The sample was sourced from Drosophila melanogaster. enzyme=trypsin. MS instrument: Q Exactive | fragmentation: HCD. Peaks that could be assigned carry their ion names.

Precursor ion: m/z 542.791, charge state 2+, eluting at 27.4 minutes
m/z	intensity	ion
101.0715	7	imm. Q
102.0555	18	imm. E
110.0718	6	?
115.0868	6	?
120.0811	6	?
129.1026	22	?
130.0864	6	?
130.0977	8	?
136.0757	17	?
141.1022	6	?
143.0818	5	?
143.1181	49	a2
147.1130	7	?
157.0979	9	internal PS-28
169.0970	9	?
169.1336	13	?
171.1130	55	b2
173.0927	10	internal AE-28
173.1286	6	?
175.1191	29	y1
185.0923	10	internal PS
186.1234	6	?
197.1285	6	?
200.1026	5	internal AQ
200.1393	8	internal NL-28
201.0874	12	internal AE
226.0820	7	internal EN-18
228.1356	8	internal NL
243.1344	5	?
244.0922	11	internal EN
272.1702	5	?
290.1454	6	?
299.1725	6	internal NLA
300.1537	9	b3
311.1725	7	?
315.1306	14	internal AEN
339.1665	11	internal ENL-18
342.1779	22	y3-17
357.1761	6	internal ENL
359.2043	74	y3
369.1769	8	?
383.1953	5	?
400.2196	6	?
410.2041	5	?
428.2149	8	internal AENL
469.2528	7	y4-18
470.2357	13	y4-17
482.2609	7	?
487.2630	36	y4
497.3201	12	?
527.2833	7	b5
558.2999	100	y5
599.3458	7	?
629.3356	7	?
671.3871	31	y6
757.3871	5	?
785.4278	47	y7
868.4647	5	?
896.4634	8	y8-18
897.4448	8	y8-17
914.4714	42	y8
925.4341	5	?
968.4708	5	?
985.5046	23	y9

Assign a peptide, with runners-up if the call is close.
VAENLAQPSR
ID confidence: high
Competing matches: none found

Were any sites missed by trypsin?
No missed sites.

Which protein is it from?
Cytoplasmic dynein 1 intermediate chain (sw, Q24246), residues 633 to 642 (other genes whose proteins hold it: 10).